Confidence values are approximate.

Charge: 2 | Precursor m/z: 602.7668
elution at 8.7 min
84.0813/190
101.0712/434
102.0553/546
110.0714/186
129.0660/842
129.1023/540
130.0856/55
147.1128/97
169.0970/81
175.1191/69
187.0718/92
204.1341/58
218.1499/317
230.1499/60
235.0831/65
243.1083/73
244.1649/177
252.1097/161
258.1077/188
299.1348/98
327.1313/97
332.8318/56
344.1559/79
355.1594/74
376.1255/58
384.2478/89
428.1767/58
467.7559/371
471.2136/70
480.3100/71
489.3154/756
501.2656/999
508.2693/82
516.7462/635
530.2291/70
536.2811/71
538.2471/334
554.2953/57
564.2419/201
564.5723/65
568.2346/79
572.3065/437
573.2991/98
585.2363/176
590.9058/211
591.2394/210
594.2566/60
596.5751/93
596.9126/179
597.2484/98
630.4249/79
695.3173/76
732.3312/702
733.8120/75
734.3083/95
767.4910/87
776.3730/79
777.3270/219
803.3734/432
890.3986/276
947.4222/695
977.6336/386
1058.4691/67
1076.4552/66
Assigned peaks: 147.1128 -> y1 +K | 218.1499 -> y2 +A | 501.2656 -> y5 +PGE | 572.3065 -> y6 +A | 732.3312 -> y7 +C(+57.02) | 803.3734 -> y8 +A | 890.3986 -> y9 +S | 947.4222 -> y10 +G | 1076.4552 -> y11 +E | 129.0660 -> b2 +GA | 258.1077 -> b3 +E | 129.1023 -> y1-H2O | 130.0856 -> y1-NH3 | 554.2953 -> y6-H2O | 1058.4691 -> y11-H2O | 530.2291 -> y11-NH3²⁺ | 101.0712 -> a2 | 594.2566 -> p-NH3²⁺ | 169.0970 -> int AP | 187.0718 -> int EG | 355.1594 -> int APGE | 376.1255 -> int GSAC(+57.02) | 84.0813 -> immonium K-NH3 | 102.0553 -> immonium E
Candidate peptides:
- GAEGSAC(+57.02)APGEAK, probability 99%
Mods: carbamidomethylation on C7
Bond coverage: 9 of 12
Observed mass: 1203.519 Da
Residues whose order the peaks leave open: G1-A2, P9-E11

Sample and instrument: The sample was prepared from Homo sapiens. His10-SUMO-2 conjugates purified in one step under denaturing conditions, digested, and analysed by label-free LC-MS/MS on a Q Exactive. The sample: strain: U2OS; treatment: hydroxyurea; time: 2 h; extract: His10-SUMO-2 conjugate purification (denaturing). Digestion enzyme: trypsin. Peptide fragmentation: HCD.